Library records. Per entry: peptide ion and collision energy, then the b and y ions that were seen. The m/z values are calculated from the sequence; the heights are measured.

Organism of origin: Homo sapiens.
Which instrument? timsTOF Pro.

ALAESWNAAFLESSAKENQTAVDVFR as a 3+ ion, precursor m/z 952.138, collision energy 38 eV
256.166=651 b3
385.208=937 b4
472.240=817 b5
635.351=365 y5
706.388=159 y6
776.392=548 y14 2+
897.455=651 y16 2+
914.437=421 b9
970.989=960 y17 2+
1006.508=1000 y18 2+
1024.490=413 b19 2+
1099.048=516 y20 2+
1192.088=920 y21 2+

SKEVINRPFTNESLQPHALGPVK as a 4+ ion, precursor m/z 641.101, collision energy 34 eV
343.234=606 y3
345.177=745 b3
361.221=1000 y7 2+
400.255=66 y4
414.240=671 b7 2+
513.340=401 y5
557.329=460 b5
584.377=533 y6
721.436=219 y7
751.884=730 b13 2+
818.488=635 y8
867.962=569 y16 2+
1003.034=431 y18 2+
1025.029=613 b18 2+
1059.631=715 y10
1071.595=730 b9

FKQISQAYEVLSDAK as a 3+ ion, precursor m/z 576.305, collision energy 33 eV
333.177=1000 y3
420.209=370 y4
533.293=554 y5
604.345=837 b5
632.361=250 y6
654.353=685 b11 2+
761.404=685 y7
924.467=337 y8

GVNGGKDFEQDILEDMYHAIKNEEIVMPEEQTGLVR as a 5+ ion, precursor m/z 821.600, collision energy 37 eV
444.293=333 y4
514.772=693 y9 2+
545.341=675 y5
673.399=640 y6
802.442=447 y7
931.484=1000 y8
1028.537=342 y9
1028.541=184 y18 2+
1097.070=421 y19 2+
1159.578=447 y10
1258.646=623 y11

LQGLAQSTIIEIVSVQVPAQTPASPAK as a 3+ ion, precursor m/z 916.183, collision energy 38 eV
299.171=43 b3
412.255=1000 b4
570.325=206 y6
671.372=545 y7
740.412=644 y15 2+
1168.147=365 y23 2+
1224.689=271 y24 2+

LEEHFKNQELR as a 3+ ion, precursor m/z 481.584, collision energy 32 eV
394.225=484 y6 2+
509.235=523 b4
536.288=1000 y8 2+
545.304=484 y4
656.304=305 b5
659.347=672 y5
787.442=398 y6
934.510=86 y7

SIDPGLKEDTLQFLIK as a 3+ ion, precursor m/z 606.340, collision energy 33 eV
260.197=209 y2
316.150=415 b3
520.349=325 y4
583.309=119 b6
617.856=351 y10 2+
648.408=106 y5
674.398=299 y11 2+
702.909=325 y12 2+
751.435=1000 y13 2+
761.492=206 y6
808.948=344 y14 2+
977.567=116 y8
1106.609=29 y9
1234.704=251 y10
1404.810=68 y12

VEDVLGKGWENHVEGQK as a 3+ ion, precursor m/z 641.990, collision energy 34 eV
229.118=654 b2
344.145=539 b3
443.214=461 b4
461.235=532 y4
560.304=628 y5
592.278=635 y10 2+
656.326=410 y11 2+
684.836=635 y12 2+
697.363=64 y6
741.378=622 y13 2+
741.414=410 b7
790.913=1000 y14 2+
811.406=429 y7
848.426=840 y15 2+
889.429=622 b16 2+
912.947=474 y16 2+
940.448=289 y8
984.515=404 b9
1113.557=603 b10
1126.528=295 y9
1183.549=404 y10

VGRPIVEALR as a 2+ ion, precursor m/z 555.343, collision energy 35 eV
313.198=923 b3
488.283=1000 y4
523.335=602 b5
587.351=413 y5
751.446=503 b7
797.488=587 y7
822.483=252 b8

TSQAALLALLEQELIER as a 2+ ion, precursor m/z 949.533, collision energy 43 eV
304.162=1000 y2
459.220=863 b5
572.304=389 b6
659.372=1000 y5
685.388=600 b7
756.425=842 b8
787.431=610 y6
869.509=453 b9
1029.557=316 y8
1142.642=642 y9
1213.679=631 y10
1326.763=421 y11

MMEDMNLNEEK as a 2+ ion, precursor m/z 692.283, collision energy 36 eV
507.158=577 b4
519.241=559 y4
632.325=567 y5
746.368=1000 y6
877.408=496 y7
992.435=865 y8
1121.478=648 y9
1252.518=406 y10

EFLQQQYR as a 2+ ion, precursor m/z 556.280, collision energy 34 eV
338.182=475 y2
466.241=871 y3
594.299=634 y4
722.358=1000 y5
835.442=515 y6
982.510=772 y7